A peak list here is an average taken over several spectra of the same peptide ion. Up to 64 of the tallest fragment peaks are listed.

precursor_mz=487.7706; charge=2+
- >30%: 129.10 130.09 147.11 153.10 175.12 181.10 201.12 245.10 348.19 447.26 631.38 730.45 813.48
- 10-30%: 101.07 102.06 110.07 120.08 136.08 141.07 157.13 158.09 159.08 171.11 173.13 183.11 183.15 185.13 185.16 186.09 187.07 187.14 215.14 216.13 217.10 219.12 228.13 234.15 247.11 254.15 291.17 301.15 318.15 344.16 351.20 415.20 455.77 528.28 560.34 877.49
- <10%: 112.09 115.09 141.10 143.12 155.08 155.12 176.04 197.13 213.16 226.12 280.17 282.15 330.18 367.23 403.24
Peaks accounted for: y1 +K at 147.11; y2 +S at 234.15; y3 +G at 291.17; y4 +G at 348.19; y5 +V at 447.26; y6 +I at 560.34; y7 +A at 631.38; y8 +V at 730.45; y9 +M(ox) at 877.49; b2 +PM(ox) at 245.10; b3 +V at 344.16; b4 +A at 415.20; b5 +I at 528.28; y1-H2O at 129.10; y1-NH3 at 130.09; y2-H2O at 216.13; y4-H2O at 330.18; y9-CH4SO at 813.48; b2-CH4SO at 181.10; b3-CH4SO at 280.17; b4-CH4SO at 351.20; a2 at 217.10; precursor-CH4SO^2+ at 455.77; VA-CO internal at 143.12; AI-CO internal at 157.13; VA internal at 171.11; AI internal at 185.13; IV-CO internal at 185.16; IV internal at 213.16; M(ox)V-CO internal at 219.12; M(ox)V internal at 247.11; VGGS internal at 301.15; M(ox)VA internal at 318.15
Sequences that fit:
- PM(ox)VAIVGGSK	99%
Mods: oxidation on M2
Calculated monoisotopic mass: 973.5267 Da
Organism: Escherichia coli

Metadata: Origin (species): Escherichia coli. Ion dissociation was performed by HCD.